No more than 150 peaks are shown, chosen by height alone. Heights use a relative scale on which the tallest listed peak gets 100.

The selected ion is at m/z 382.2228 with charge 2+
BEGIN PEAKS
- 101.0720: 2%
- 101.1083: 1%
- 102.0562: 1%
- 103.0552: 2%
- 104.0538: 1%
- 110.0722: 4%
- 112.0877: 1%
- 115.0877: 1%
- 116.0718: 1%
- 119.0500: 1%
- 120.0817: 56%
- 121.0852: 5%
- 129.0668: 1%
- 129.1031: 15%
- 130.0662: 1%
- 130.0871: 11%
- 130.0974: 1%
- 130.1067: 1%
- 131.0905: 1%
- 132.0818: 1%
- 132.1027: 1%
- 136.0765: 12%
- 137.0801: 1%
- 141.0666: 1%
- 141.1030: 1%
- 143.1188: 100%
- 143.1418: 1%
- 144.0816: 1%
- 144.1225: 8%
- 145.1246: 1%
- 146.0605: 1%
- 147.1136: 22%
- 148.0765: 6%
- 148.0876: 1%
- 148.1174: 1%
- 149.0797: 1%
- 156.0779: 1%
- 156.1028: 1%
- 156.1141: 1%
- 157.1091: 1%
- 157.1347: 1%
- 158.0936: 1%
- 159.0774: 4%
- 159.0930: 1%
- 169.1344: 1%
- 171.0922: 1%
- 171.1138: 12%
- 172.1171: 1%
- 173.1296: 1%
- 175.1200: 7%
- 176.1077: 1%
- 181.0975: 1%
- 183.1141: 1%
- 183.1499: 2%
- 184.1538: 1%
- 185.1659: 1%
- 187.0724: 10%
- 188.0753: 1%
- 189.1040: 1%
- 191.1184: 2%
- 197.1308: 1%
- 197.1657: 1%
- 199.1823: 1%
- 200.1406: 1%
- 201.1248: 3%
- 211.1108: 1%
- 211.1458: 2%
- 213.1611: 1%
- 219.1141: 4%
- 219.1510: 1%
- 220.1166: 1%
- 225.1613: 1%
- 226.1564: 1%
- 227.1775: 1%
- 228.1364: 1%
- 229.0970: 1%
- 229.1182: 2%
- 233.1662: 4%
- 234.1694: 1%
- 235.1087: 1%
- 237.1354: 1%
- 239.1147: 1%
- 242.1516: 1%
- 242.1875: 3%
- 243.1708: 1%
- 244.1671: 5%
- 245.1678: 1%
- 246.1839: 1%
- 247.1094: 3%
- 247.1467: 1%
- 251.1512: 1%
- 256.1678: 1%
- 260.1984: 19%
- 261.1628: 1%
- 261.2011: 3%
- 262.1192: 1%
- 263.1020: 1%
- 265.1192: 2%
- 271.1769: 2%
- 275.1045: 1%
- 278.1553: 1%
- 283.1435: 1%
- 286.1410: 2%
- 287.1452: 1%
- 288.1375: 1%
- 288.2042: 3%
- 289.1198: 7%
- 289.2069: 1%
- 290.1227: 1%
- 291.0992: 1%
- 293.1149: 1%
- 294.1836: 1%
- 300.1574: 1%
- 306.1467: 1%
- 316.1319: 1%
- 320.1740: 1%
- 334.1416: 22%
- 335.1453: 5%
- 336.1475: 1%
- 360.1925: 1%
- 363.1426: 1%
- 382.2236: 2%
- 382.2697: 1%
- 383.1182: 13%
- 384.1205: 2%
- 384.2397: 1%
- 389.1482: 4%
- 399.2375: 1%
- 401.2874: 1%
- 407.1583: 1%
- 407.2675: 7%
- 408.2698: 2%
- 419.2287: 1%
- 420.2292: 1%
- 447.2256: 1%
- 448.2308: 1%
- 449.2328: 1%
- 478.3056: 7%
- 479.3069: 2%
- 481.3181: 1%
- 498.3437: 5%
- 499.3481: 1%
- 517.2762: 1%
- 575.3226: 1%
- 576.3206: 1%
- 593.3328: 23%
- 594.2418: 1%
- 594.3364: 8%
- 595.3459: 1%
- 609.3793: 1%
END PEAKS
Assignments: 147.1136: y1+ +K, 260.1984: y2+ +L, 407.2675: y3+ +F, 478.3056: y4+ +A, 593.3328: y5+ +D, 171.1138: b2+ +GL, 286.1410: b3+ +D, 129.1031: y1-H2O+, 130.0871: y1-NH3+, 242.1875: y2-H2O+, 243.1708: y2-NH3+, 575.3226: y5-H2O+, 143.1188: a2+, 382.2236: prec++, 159.0774: internal DA-CO, 187.0724: internal DA, 191.1184: internal AF-CO, 201.1248: internal LD-CO, 219.1141: internal AF, 229.1182: internal LD, 233.1662: internal FL-CO, 261.1628: internal FL, 300.1574: internal LDA, 334.1416: internal DAF, 447.2256: internal LDAF, 101.1083: immonium K, 120.0817: immonium F, 121.0852: immonium F 13C, 131.0905: y1-NH3+ 13C, 144.1225: a2+ 13C, 145.1246: a2+ 13C2, 148.1174: y1+ 13C, 172.1171: b2+ 13C, 188.0753: internal DA 13C, 220.1166: internal AF 13C, 234.1694: internal FL-CO 13C, 261.2011: y2+ 13C, 287.1452: b3+ 13C, 335.1453: internal DAF 13C, 336.1475: internal DAF 13C2, 408.2698: y3+ 13C, 448.2308: internal LDAF 13C, 479.3069: y4+ 13C, 576.3206: y5-H2O+ 13C, 594.3364: y5+ 13C
Leading candidate: GLDAFLK
Conf.: secure, 99%
Mods: none
Monoisotopic mass: 762.4276 Da
Error: +4.5 ppm
Backbone bonds with an ion: 5 of 6
Stretches of unproven order: G1-L2

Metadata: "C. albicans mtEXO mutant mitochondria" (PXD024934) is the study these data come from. Sample origin: Candida albicans. Sample conditions: material: isolated mitochondria; extract: FASP trypsin digest. Digestion protease: trypsin. Spectra were acquired by HCD fragmentation; the instrument was LTQ Orbitrap Elite.